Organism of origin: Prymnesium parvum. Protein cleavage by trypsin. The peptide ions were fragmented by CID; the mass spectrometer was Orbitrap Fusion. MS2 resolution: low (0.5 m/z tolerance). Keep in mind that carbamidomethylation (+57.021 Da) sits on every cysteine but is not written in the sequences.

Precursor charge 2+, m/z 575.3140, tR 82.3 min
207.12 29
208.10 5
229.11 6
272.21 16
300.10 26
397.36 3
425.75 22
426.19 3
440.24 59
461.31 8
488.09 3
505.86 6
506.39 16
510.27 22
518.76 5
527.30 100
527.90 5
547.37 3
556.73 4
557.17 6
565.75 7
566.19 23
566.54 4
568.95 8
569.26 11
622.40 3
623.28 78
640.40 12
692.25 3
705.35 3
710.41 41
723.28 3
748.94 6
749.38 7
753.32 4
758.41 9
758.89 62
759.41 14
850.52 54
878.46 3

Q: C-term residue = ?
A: Arginine [R].

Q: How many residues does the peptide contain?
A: Its length is 11 residues.

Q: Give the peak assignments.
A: y2 at 272.21; y4 at 440.24; y5 at 527.30; y6 at 640.40; y7 at 753.32; y8 at 850.52; y8^2 at 425.75; y9^2 at 461.31; y10^2 at 518.76; b2 at 229.11; b3 at 300.10; b5 at 510.27; b6 at 623.28; b7 at 710.41; b9 at 878.46; y6-H2O at 622.40; precursor-H2O^2 at 566.19

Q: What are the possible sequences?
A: {"(+42.01)-ADAPLLSPAPR": "99%"}

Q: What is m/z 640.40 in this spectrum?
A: m/z: 640.40 | Ion: y6 | Description: the last 6 residues (LSPAPR), charge 1+

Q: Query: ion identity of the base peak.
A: The ion y5 accounts for m/z 527.30: the last 5 residues (SPAPR), charge 1+.

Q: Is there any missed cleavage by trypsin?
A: None present.

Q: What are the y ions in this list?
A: y2, y4, y5, y6, y7, y8, y9 and y10.